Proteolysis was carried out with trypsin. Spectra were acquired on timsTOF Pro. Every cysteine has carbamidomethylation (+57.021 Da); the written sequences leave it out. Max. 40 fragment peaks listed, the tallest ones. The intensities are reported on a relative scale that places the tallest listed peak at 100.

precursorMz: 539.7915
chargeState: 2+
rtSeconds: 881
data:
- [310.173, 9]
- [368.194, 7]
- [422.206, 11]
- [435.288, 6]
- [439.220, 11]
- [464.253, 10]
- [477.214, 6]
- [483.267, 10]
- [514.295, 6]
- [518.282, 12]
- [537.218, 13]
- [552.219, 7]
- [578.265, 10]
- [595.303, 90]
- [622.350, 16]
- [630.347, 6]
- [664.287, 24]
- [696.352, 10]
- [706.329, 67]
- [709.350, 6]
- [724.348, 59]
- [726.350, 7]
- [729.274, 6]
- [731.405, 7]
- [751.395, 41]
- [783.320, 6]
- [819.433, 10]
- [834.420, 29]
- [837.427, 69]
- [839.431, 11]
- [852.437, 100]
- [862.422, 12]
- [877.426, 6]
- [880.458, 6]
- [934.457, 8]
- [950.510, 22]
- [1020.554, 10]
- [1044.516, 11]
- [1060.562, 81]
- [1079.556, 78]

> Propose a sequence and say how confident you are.
1. QILEGVEYK - high, 99%

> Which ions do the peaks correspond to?
y2 = 310.173; y5 = 595.303; b6-H2O = 622.350; y6-H2O = 706.329; y6 = 724.348; b7-H2O = 751.395; y7 = 837.427; y8 = 950.510